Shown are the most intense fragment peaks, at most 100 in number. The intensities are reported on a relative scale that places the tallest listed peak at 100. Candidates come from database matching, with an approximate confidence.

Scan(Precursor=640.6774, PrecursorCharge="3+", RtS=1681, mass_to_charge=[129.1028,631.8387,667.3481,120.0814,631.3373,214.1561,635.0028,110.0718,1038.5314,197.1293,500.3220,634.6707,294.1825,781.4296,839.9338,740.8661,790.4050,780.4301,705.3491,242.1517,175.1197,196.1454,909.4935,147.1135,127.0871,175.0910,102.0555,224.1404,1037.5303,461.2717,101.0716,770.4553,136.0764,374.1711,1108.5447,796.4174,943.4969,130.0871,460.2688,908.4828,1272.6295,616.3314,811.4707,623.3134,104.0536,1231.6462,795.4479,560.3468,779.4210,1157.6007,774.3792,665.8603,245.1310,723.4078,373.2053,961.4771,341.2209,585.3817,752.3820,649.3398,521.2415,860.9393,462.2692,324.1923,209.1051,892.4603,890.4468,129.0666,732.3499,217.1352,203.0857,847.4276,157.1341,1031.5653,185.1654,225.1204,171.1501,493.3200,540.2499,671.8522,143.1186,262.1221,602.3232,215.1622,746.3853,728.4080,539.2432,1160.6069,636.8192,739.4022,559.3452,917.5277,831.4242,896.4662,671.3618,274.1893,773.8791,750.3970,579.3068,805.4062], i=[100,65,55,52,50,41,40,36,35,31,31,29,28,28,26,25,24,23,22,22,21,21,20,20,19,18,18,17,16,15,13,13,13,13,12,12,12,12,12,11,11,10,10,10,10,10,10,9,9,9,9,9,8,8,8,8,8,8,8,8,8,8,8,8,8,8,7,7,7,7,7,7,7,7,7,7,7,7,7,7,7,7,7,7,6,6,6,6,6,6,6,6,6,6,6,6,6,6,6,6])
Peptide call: QLVVAHDTNFKPFEFK [99%]
Modified residues: none
Molecular formula: C91H134N22O24
Precursor mass error: +8.4 ppm
Explained intensity: 54%
Cleavages seen: 11 of 15
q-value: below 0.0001
Taxon: Nitratidesulfovibrio vulgaris
Measured neutral mass: 1919.010 Da
Labelled peaks:
* 129.10 = y1-H2O
* 667.35 = y5
* 120.08 = immonium F
* 214.16 = a2
* 635.00 = precursor-NH3+++
* 110.07 = immonium H
* 1038.53 = y8-H2O
* 634.67 = precursor-H2O+++
* 294.18 = y2
* 839.93 = y14++
* 740.87 = y12++
* 790.41 = y13++
* 705.35 = y11++
* 242.15 = b2
* 147.11 = y1
* 102.06 = immonium E
* 224.14 = b2-H2O
* 101.07 = a1
* 374.17 = internal PFE
* 1108.54 = b10-NH3
* 130.09 = y1-NH3
* 1272.63 = y10
* 795.45 = y6
* 1157.60 = y9
* 245.13 = internal PF
* 373.21 = b7-H2O++
* 961.48 = b9-NH3
* 341.22 = b3
* 649.34 = y5-H2O
* 521.24 = internal PFEF
* 324.19 = b3-NH3
* 209.11 = internal AH
* 732.35 = y12-NH3++
* 217.14 = internal PF-CO
* 847.43 = b8-NH3
* 225.12 = b2-NH3
* 493.32 = b5-H2O
* 262.12 = internal NF
* 215.16 = a2 M+1
* 746.39 = b7-NH3
* 636.82 = y10++
* 831.42 = y14-NH3++
* 896.47 = y15++
* 579.31 = y9++
* 805.41 = b14-NH3++
Likely also present: AMENFVAENFGNVPAKGK, charge 3, m/z 641.66; its peaks: b2 203.09, y5 500.32, y8 770.46, y9 917.53, y10 1031.57, y11 1160.61, y12 1231.65

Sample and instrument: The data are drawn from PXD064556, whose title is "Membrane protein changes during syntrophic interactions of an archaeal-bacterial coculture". Organisms in this study: Nitratidesulfovibrio vulgaris str. Hildenborough and Methanococcus maripaludis S2. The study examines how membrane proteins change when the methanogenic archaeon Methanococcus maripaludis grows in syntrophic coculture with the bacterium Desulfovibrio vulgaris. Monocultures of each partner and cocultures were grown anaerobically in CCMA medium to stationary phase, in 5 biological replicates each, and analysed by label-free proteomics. Sample conditions: material: whole cells; medium: CCMA medium, anaerobic, 37 °C; time: stationary phase. Proteolysis was carried out with trypsin. Note that the data were acquired on Orbitrap Exploris 480 with HCD fragmentation.